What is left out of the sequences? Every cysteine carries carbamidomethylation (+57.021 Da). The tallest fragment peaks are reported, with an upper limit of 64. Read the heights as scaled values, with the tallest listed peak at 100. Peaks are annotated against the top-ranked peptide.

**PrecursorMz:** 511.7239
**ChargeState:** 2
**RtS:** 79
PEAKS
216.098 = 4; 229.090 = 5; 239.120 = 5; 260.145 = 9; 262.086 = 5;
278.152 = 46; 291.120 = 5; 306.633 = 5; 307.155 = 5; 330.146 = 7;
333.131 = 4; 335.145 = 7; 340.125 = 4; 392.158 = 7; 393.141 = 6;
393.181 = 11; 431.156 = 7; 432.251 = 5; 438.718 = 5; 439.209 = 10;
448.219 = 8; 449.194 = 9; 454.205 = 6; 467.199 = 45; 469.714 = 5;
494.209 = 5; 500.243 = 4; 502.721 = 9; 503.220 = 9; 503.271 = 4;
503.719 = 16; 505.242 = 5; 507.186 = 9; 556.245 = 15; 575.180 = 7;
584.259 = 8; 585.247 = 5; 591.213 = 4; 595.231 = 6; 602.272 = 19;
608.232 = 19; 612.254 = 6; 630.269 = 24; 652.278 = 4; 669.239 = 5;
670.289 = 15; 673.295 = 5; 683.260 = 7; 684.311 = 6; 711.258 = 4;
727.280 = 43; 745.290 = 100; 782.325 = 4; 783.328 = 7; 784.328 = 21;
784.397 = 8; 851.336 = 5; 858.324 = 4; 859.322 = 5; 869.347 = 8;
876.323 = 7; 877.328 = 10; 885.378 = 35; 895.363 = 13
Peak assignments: 745.290 -> b6; 278.152 -> y2; 467.199 -> b4; 727.280 -> b6-H2O; 885.378 -> y7; 630.269 -> b5; 784.328 -> y6; 602.272 -> a5; 556.245 -> y4; 670.289 -> y5; 393.181 -> y3; 507.186 -> NNYD internal; 260.145 -> y2-H2O; 503.220 -> precursor-H2O++ M+1; 449.194 -> b4-H2O; 502.721 -> precursor-H2O++; 876.323 -> b7; 335.145 -> b3-H2O; 392.158 -> NNY internal; 612.254 -> b5-H2O; 393.141 -> NYD internal; 306.633 -> b5-H2O++; 216.098 -> TN internal; 652.278 -> y5-H2O; 858.324 -> b7-H2O
Call: HTNNYDMK [99%]
Mods: none | Chemical formula: C42H63N13O15S | Monoisotopic mass: 1021.4287 Da | Error: +4.4 ppm | Explained intensity: 65% | Cleavages seen: 7 of 7 | Observed mass: 1021.433 Da | Order taken from the database: none

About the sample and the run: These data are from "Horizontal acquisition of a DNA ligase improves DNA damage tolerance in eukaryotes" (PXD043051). The specimen is from Adineta vaga. The peptides come from proteins digested with trypsin. Instrument for these spectra: timsTOF Pro.